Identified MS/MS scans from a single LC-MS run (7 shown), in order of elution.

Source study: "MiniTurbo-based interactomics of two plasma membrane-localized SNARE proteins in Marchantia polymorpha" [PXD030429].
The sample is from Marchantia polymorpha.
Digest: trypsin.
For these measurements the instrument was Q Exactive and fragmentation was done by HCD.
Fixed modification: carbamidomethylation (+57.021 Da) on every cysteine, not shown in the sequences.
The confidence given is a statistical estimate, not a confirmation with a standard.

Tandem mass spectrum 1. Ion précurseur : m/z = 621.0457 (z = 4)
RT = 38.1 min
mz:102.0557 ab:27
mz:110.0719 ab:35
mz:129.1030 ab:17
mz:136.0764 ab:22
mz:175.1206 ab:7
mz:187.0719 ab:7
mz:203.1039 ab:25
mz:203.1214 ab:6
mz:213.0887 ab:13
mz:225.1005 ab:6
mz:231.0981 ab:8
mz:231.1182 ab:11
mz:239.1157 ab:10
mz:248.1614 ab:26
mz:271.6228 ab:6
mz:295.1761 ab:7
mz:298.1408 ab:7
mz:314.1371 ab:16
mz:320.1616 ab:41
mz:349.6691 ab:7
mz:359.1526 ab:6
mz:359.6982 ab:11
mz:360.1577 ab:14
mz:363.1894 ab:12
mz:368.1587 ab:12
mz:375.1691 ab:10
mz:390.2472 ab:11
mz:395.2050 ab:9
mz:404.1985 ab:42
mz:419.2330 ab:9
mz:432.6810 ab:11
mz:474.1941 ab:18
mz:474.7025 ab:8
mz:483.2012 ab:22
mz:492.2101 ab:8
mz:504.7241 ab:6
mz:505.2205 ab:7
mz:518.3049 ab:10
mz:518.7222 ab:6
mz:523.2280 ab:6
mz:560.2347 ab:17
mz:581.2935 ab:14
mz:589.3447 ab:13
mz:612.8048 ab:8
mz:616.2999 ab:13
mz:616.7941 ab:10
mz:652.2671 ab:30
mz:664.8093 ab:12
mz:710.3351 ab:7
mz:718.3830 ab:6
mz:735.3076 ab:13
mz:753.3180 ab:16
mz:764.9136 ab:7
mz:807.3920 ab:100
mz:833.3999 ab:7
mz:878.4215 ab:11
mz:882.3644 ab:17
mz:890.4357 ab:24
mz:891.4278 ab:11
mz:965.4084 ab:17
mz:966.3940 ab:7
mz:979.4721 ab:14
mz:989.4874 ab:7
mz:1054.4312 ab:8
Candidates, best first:
* HTGVM(ox)VGMGQKDAYVGDEAQSKR selected as M+1 - 90%
* HTGVMVGM(ox)GQKDAYVGDEAQSKR selected as M+1 - 5%
These differ only in where the modification sits.
Modified residues: oxidation on M5
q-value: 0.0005
Annotation (best match): 102.0557 -> E immonium | 110.0719 -> H immonium | 136.0764 -> Y immonium | 175.1206 -> y1 | 239.1157 -> b2 | 271.6228 -> b5(2+) | 295.1761 -> y5(2+) | 320.1616 -> YVG internal | 349.6691 -> b7(2+) | 359.6982 -> y6(2+) | 390.2472 -> y3 | 395.2050 -> b4 | 518.3049 -> y4 | 589.3447 -> y5 | 616.2999 -> parent-H2O(4+) | 664.8093 -> b13(2+) | 718.3830 -> y6 | 833.3999 -> y7 | 890.4357 -> y8 | 989.4874 -> y9

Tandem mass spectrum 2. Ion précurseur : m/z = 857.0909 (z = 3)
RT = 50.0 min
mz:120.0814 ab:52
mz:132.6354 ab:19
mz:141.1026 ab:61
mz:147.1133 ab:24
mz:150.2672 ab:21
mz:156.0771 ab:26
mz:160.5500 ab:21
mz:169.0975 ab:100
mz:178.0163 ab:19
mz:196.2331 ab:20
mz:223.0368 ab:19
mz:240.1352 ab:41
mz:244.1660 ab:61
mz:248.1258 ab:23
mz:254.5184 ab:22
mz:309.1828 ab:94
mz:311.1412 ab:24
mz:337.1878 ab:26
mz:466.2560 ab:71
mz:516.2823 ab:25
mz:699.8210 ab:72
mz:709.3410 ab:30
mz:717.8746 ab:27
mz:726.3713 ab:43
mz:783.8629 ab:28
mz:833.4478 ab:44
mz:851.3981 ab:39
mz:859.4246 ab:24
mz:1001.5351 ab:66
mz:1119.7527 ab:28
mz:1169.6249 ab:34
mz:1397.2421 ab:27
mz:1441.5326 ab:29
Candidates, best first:
* APPAPKEAAPAPAPAAADDDEEVAAPK selected as M+2 - 90%
Modified residues: none
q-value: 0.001
Annotation: 141.1026 -> a2 | 147.1133 -> y1 | 169.0975 -> b2 | 240.1352 -> AAP internal | 244.1660 -> y2 | 337.1878 -> b4 | 699.8210 -> y14(2+) | 726.3713 -> y7-NH3 | 783.8629 -> y16(2+) | 833.4478 -> b9 | 1001.5351 -> b11 | 1169.6249 -> b13

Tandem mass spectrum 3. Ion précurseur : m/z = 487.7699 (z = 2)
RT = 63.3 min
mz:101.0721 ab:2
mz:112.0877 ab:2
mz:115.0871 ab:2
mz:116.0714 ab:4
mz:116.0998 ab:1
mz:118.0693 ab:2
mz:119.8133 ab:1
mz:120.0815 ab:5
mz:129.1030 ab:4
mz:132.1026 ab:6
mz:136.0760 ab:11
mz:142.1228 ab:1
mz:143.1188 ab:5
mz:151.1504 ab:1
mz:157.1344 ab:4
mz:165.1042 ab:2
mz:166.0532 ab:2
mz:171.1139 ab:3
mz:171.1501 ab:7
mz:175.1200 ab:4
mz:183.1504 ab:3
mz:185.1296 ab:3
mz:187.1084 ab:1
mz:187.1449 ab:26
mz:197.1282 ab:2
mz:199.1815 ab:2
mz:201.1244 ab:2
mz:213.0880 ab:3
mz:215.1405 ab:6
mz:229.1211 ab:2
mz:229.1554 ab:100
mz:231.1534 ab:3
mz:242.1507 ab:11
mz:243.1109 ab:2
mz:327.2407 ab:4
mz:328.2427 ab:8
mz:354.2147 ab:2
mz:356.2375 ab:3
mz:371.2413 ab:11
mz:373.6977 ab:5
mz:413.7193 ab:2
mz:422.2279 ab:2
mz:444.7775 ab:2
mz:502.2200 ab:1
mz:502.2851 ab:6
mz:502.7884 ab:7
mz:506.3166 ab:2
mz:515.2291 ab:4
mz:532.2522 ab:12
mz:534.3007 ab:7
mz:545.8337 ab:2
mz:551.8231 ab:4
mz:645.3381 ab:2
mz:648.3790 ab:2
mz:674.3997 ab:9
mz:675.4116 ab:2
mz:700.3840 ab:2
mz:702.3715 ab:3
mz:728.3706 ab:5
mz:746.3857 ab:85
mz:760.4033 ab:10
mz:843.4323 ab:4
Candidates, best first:
* TIRYPDPL - 90%
Modified residues: none
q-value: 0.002
Annotation: 112.0877 -> R-NH3 immonium | 132.1026 -> y1 | 136.0760 -> Y immonium | 187.1449 -> a2 | 197.1282 -> b2-H2O | 213.0880 -> PD internal | 215.1405 -> b2 | 229.1554 -> y2 | 354.2147 -> b3-NH3 | 371.2413 -> b3 | 373.6977 -> b6(2+) | 422.2279 -> b7(2+) | 532.2522 -> RYPD internal | 534.3007 -> b4 | 728.3706 -> b6-H2O | 746.3857 -> b6 | 760.4033 -> y6 | 843.4323 -> b7

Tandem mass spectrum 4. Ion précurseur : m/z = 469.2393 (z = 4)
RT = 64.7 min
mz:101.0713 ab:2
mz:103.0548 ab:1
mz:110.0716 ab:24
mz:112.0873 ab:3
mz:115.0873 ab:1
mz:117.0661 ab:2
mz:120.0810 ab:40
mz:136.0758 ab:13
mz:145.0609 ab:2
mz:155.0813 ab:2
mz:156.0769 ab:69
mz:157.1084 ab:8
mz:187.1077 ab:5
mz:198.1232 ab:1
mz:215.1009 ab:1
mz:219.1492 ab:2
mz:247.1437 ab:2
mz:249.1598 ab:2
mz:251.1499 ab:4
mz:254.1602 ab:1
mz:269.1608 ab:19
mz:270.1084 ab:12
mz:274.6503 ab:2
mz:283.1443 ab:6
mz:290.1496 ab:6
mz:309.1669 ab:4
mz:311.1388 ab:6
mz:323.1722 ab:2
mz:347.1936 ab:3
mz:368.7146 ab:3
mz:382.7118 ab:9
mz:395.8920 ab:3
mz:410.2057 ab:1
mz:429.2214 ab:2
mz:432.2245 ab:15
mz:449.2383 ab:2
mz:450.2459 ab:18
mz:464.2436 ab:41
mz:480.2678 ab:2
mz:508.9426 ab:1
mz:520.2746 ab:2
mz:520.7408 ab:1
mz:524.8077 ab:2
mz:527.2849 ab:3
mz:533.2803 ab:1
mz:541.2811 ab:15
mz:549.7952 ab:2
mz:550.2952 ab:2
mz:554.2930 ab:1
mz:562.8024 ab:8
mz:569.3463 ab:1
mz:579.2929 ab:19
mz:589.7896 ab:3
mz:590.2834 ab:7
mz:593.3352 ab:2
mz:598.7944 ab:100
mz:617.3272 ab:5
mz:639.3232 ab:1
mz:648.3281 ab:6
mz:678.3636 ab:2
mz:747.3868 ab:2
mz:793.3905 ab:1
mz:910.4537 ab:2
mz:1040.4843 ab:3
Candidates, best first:
* RPPGREAYPGDVFYLH - 99%
Modified residues: none
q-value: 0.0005
Annotation: 110.0716 -> H immonium | 112.0873 -> R-NH3 immonium | 120.0810 -> F immonium | 136.0758 -> Y immonium | 155.0813 -> PG internal | 156.0769 -> y1 | 187.1077 -> DV-CO internal | 215.1009 -> DV internal | 219.1492 -> VF-CO internal | 247.1437 -> VF internal | 251.1499 -> y2-H2O | 254.1602 -> b2 | 269.1608 -> y2 | 270.1084 -> PGD internal | 283.1443 -> FY-CO internal | 290.1496 -> y4(2+) | 311.1388 -> FY internal | 347.1936 -> b6(2+) | 382.7118 -> b7(2+) | 410.2057 -> VFY internal | 432.2245 -> y3 | 464.2436 -> b8(2+) | 541.2811 -> b10(2+) | 579.2929 -> y4 | 589.7896 -> b11-H2O(2+) | 590.2834 -> b11-NH3(2+) | 598.7944 -> b11(2+) | 639.3232 -> b12-H2O(2+) | 648.3281 -> b12(2+) | 678.3636 -> y5 | 747.3868 -> b7-NH3 | 793.3905 -> y6 | 910.4537 -> b8-NH3

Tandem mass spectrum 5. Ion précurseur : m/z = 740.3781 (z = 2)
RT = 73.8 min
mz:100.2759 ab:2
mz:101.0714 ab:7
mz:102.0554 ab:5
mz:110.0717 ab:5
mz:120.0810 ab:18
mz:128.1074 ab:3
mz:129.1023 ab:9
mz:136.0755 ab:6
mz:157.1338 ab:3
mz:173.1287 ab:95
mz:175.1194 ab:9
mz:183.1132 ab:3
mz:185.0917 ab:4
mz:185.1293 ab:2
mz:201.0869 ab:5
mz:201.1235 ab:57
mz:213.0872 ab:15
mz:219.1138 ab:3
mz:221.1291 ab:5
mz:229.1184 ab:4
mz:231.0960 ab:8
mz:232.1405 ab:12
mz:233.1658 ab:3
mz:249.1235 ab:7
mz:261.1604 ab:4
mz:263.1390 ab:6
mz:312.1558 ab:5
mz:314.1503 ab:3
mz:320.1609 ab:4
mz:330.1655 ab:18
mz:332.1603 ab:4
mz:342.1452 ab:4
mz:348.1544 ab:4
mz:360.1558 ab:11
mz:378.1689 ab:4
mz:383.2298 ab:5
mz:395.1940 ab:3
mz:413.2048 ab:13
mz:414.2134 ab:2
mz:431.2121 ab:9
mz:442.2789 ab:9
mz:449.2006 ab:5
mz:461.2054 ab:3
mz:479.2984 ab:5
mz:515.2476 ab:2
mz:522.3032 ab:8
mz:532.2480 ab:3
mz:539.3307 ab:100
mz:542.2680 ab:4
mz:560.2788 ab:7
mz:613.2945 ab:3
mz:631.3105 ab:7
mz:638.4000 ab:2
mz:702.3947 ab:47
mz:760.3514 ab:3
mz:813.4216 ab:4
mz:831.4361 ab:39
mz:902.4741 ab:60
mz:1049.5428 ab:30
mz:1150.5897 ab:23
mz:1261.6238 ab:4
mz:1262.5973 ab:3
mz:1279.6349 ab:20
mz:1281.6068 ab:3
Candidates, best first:
* TVETFAEYPPLGR - 99%
Modified residues: none
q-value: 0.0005
Annotation: 102.0554 -> E immonium | 120.0810 -> F immonium | 136.0755 -> Y immonium | 173.1287 -> a2 | 175.1194 -> y1 | 183.1132 -> b2-H2O | 201.0869 -> AE internal | 201.1235 -> b2 | 213.0872 -> ET-H2O internal | 219.1138 -> FA internal | 221.1291 -> TF-CO internal | 229.1184 -> VE internal | 231.0960 -> ET internal | 232.1405 -> y2 | 249.1235 -> TF internal | 312.1558 -> b3-H2O | 320.1609 -> TFA internal | 330.1655 -> b3 | 348.1544 -> FAE internal | 360.1558 -> ETF-H2O internal | 378.1689 -> ETF internal | 413.2048 -> b4-H2O | 431.2121 -> b4 | 442.2789 -> y4 | 449.2006 -> ETFA internal | 461.2054 -> AEYP internal | 522.3032 -> y5-NH3 | 539.3307 -> y5 | 631.3105 -> b6-H2O | 702.3947 -> y6 | 760.3514 -> b7-H2O | 813.4216 -> y7-H2O | 831.4361 -> y7 | 902.4741 -> y8 | 1049.5428 -> y9 | 1150.5897 -> y10 | 1261.6238 -> y11-H2O | 1262.5973 -> y11-NH3 | 1279.6349 -> y11

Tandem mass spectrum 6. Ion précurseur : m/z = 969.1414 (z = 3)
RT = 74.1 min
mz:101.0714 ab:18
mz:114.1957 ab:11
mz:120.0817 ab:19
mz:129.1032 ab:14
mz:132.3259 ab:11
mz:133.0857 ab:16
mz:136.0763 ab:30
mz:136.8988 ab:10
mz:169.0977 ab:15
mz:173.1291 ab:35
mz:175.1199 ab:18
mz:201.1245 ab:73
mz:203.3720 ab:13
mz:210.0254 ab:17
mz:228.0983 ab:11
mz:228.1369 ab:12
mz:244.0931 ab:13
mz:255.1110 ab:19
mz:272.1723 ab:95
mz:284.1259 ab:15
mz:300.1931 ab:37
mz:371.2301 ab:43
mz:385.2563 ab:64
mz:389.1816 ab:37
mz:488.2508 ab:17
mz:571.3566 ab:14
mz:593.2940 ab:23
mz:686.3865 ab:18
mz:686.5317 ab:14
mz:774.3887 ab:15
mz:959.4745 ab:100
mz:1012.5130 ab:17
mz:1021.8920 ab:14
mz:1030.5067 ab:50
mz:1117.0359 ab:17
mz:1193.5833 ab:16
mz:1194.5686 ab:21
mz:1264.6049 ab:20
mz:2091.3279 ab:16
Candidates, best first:
* TVVAPADSTVAGAGAGAGGEAYAGTDDSVLPR selected as M+2 - 90%
Modified residues: none
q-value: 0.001
Annotation: 136.0763 -> Y immonium | 169.0977 -> AP internal | 173.1291 -> a2 | 175.1199 -> y1 | 201.1245 -> b2 | 228.1369 -> VAG internal | 244.0931 -> GGE internal | 272.1723 -> y2 | 284.1259 -> PAD internal | 300.1931 -> b3 | 371.2301 -> b4 | 385.2563 -> y3 | 571.3566 -> y5 | 686.3865 -> y6 | 959.4745 -> y9 | 1030.5067 -> y10 | 1117.0359 -> y25-NH3(2+) | 1193.5833 -> y11 | 1264.6049 -> y12

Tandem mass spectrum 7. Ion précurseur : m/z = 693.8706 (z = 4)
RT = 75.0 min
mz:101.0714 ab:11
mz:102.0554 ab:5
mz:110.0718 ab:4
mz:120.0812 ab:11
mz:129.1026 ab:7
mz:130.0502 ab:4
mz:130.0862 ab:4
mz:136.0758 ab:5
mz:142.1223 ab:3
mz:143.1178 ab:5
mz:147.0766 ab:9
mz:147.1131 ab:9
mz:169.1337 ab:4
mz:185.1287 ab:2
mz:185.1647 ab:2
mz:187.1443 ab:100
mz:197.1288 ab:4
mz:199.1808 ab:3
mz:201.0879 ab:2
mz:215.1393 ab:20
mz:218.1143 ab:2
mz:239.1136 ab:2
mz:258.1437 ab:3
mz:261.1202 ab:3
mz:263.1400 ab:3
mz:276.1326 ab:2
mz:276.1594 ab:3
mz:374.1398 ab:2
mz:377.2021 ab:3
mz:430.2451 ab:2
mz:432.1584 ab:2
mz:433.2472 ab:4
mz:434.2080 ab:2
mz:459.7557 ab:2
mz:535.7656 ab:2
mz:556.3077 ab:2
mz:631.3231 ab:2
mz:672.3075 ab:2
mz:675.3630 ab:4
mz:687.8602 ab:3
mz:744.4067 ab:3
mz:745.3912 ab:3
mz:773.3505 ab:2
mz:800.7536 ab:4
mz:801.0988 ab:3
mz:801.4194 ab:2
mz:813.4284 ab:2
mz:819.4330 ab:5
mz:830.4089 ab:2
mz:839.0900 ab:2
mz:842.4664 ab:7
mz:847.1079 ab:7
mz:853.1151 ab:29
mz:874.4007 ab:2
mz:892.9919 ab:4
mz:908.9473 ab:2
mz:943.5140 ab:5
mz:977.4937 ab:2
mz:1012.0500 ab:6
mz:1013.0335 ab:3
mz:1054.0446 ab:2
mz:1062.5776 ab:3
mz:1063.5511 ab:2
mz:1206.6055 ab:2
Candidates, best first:
* TITGFQTHTTPVLLATGDRAELATEK selected as M+1 - 98%
Modified residues: none
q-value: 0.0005
Annotation: 101.0714 -> Q immonium | 102.0554 -> E immonium | 110.0718 -> H immonium | 120.0812 -> F immonium | 129.1026 -> y1-H2O | 130.0862 -> y1-NH3 | 147.1131 -> y1 | 185.1287 -> LA internal | 187.1443 -> a2 | 197.1288 -> b2-H2O | 201.0879 -> AE internal | 215.1393 -> b2 | 239.1136 -> TH internal | 258.1437 -> y2-H2O | 276.1326 -> FQ internal | 276.1594 -> y2 | 377.2021 -> y3 | 535.7656 -> b10-H2O(2+) | 631.3231 -> y12(2+) | 687.8602 -> y13(2+) | 744.4067 -> y14(2+) | 819.4330 -> y23(3+) | 842.4664 -> y16(2+) | 853.1151 -> y24(3+) | 892.9919 -> y17(2+) | 943.5140 -> y18(2+) | 1012.0500 -> y19(2+) | 1054.0446 -> y20-NH3(2+) | 1062.5776 -> y20(2+)